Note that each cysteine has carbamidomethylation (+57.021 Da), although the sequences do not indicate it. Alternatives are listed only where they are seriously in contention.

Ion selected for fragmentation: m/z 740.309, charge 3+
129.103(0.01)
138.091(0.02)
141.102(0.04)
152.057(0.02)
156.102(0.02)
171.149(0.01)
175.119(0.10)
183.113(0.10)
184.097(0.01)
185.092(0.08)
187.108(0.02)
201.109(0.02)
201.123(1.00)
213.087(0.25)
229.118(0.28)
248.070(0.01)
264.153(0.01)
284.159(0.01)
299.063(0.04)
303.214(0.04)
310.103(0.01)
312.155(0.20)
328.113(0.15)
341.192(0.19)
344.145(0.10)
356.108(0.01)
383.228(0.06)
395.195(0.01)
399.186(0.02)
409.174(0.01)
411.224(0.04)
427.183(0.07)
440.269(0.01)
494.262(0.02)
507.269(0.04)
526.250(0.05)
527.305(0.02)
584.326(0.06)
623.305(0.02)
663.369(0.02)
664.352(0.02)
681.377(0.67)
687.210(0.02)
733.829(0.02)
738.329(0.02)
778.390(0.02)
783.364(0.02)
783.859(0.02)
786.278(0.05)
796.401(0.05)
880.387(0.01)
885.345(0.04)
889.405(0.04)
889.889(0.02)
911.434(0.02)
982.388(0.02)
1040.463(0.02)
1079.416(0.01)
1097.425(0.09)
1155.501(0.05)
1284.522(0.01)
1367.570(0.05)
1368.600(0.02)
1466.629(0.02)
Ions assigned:
175.119	y1
303.214	y2
440.269	y3
527.305	y4
264.153	y4++
584.326	y5
681.377	y6
341.192	y6++
796.401	y7
911.434	y8
1040.463	y9
1155.501	y10
229.118	b2
344.145	b3
663.369	y6-H2O
664.352	y6-NH3
778.390	y7-H2O
1367.570	y12-H3PO4
733.829	y13-H3PO4++
783.364	y14-H3PO4++
889.405	y16-H3PO4++
201.123	a2
185.092	internal-DP-CO
213.087	internal-DP
312.155	internal-PDV
328.113	internal-DPD
411.224	internal-PDVV
427.183	internal-DPDV
507.269	internal-PGSHK
783.859	y14-H3PO4++ isotope
Plausible peptides:
#1 DLDPDVVT(ph)EDEDDPGSHKR [secure, 99%]
Elemental formula: C87H136N25O41P | Backbone bonds with an ion: 12 of 18 | Taxon: Mus musculus | Observed mass: 2217.905 Da

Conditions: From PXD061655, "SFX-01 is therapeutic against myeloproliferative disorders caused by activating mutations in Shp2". Organism of origin: Mus musculus. The study tests whether the sulforaphane complex SFX-01 inhibits hyperactive Shp2 in a Ptpn11 D61G mouse model of Noonan syndrome. For phosphoproteomics, CD11b+ myeloid bone marrow cells from wild-type or Ptpn11 D61G heterozygous mice were treated with PBS or 10 µM SFX-01 for 2 h, and their phosphopeptides were profiled. Sample details: material: CD11b+ myeloid bone marrow cells; genotype: Ptpn11 D61G heterozygous; time: 2 h; medium: serum-free medium; extract: TiO2-enriched phosphopeptides. The protein sample was treated with trypsin for digestion. MS instrument: Q Exactive.